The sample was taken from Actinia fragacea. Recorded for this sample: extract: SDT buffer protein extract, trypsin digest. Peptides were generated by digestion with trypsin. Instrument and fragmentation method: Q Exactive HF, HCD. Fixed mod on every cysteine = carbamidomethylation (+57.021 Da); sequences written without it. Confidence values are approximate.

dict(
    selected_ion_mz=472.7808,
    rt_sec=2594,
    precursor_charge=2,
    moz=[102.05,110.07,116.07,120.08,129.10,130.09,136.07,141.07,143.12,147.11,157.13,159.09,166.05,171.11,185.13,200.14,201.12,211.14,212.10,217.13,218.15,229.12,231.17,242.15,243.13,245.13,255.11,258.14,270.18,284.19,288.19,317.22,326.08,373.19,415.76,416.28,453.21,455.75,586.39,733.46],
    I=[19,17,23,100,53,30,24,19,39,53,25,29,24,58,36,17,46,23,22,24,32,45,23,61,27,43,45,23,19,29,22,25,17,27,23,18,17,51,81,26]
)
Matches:
1. NPFGLVVAK | 99%
Elemental formula: C45H73N11O11; Theoretical neutral mass: 943.5491 Da; Precursor error: -2.2 ppm; Share of listed intensity explained: 41%; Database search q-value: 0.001; Protein: Lysosomal alpha-glucosidase-like (LOC116308764, A0A6P8J4W8); Protein positions: 787-795; Measured neutral mass: 943.547 Da
Marked peaks: 120.08 immonium F, 586.39 y(6), 129.10 y(1)-H2O, 147.11 y(1), 201.12 y(2)-NH3, 218.15 y(2), 130.09 y(1)-NH3, 733.46 y(7), 317.22 y(3), 415.76 y(8)++, 212.10 b(2), 270.18 internal GLV, 416.28 y(4), 200.14 y(2)-H2O